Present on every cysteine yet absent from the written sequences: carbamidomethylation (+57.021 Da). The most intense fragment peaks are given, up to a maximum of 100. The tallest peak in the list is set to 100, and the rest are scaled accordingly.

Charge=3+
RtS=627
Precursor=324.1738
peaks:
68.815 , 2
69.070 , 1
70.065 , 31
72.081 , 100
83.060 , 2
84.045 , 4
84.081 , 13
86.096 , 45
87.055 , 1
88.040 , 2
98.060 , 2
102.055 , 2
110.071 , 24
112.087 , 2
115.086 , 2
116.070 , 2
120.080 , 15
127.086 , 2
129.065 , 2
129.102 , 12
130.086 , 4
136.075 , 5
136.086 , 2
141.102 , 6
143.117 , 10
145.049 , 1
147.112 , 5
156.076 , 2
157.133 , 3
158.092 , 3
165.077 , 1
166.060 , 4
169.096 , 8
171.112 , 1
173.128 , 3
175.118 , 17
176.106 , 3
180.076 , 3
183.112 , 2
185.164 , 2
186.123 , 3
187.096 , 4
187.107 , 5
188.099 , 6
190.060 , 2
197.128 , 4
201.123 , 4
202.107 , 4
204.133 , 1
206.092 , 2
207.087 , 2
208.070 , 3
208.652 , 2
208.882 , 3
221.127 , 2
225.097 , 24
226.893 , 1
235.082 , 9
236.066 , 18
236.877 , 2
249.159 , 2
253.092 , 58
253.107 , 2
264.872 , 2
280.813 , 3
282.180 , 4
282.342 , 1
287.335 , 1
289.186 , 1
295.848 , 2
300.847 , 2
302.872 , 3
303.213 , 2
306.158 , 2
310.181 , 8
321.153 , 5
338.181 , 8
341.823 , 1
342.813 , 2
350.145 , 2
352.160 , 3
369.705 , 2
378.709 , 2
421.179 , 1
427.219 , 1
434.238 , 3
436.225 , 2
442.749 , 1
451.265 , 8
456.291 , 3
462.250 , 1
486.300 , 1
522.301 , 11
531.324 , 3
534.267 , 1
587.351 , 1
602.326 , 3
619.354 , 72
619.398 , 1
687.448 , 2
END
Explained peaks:
  175.12 y1
  338.18 y2
  451.27 y3
  522.30 y4
  619.35 y5
  310.18 y5++
  378.71 y6++
  436.23 y7++
  352.16 b3
  158.09 y1-NH3
  321.15 y2-NH3
  434.24 y3-NH3
  602.33 y5-NH3
  427.22 y7-H2O++
  187.11 a2
  141.10 internal PA-CO
  169.10 internal PA
  225.10 internal DH-CO
  253.09 internal DH
  282.18 internal PAL
  306.16 internal HPA
  350.15 internal DHP
  421.18 internal DHPA
  70.07 immonium P
  72.08 immonium V
  86.10 immonium L/I
  88.04 immonium D
  110.07 immonium H
  112.09 immonium R-NH3
  136.08 immonium Y
Proposed sequence: VDHPALYR
Conf.: 0.99
Other possibilities: none
Modifications: none
Precursor mass error: -3.7 ppm
Explained intensity: 68%
Observed mass: 969.500 Da
Residues the ladder does not order: none

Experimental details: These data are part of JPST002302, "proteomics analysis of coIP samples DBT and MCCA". The sample was obtained from Mus musculus. Experimental condition: genotype: wild type; treatment: anti-DBT antibody pull-down. The sample was digested using trypsin. Mass spectrometer Q Exactive, fragmentation HCD.